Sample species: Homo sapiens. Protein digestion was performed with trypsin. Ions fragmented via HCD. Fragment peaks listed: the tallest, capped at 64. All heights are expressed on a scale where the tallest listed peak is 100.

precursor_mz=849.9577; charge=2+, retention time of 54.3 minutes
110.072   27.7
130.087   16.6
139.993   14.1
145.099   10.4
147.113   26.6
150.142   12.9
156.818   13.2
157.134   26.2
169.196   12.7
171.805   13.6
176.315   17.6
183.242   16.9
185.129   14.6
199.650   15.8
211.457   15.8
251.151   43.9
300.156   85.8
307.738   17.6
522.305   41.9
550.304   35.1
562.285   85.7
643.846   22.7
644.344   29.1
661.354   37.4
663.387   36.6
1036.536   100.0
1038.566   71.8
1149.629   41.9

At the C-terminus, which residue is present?
K, that is, lysine.

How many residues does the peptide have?
A total of 15 residues.

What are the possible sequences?
ALDLHLDFIVGQTEK (prob. 99%)

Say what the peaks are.
m/z 147.11: y1
m/z 562.29: y5
m/z 661.35: y6
m/z 1036.54: y9
m/z 1149.63: y10
m/z 643.85: y11++
m/z 185.13: b2
m/z 300.16: b3
m/z 550.30: b5
m/z 663.39: b6
m/z 1038.57: b9
m/z 130.09: y1-NH3
m/z 157.13: a2
m/z 522.31: a5
m/z 251.15: LH internal
m/z 110.07: imm. H
m/z 644.34: y11++ M+1

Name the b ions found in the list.
b2, b3, b5, b6 and b9.

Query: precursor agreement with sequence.
The m/z should be 849.9567 in theory, so the error is +1.2 ppm.